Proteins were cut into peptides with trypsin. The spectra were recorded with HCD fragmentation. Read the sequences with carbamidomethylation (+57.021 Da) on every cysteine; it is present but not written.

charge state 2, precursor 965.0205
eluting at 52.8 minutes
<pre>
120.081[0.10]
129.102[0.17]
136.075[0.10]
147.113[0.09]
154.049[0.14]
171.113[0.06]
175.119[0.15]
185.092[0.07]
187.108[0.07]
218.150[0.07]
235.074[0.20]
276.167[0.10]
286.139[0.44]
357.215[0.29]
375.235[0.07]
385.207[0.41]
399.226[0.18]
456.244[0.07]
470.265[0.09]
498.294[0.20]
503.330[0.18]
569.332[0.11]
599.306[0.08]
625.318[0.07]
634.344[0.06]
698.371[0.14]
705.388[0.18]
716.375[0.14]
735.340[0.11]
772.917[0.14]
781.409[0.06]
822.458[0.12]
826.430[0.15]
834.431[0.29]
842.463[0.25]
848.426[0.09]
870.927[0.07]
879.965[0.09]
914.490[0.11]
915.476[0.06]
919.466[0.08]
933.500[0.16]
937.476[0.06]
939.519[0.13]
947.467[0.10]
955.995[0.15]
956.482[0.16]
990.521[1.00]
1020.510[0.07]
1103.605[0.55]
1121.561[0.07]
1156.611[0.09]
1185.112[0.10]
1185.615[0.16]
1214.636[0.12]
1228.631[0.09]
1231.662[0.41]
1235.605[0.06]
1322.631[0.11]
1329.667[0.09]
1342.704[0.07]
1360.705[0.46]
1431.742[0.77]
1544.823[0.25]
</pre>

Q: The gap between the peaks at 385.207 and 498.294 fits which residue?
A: A residue mass of 113.084, that of leucine or isoleucine (L/I), matches the observed gap of 113.087.

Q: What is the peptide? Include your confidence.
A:
1. VADVIAEQLGVESDKVTR	99%

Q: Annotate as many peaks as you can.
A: 990.521 [y9]; 1431.742 [y13]; 1103.605 [y10]; 1360.705 [y12]; 286.139 [b3]; 385.207 [b4]; 1231.662 [y11]; 357.215 [a4]; 834.431 [y7]; 1544.823 [y14]; 498.294 [b5]; 503.330 [y4]; 399.226 [int. ADVI]; 705.388 [y6]; 933.500 [y8]; 826.430 [b8]; 175.119 [y1]; 772.917 [y14^2]; 716.375 [y13^2]; 698.371 [b7]; 939.519 [b9]; 822.458 [y15^2]; 1214.636 [y11-NH3]; 569.332 [b6]; 276.167 [y2]; 879.965 [y16^2]; 1342.704 [y12-H2O]; 375.235 [y3]; 171.113 [b2]; 915.476 [y17^2]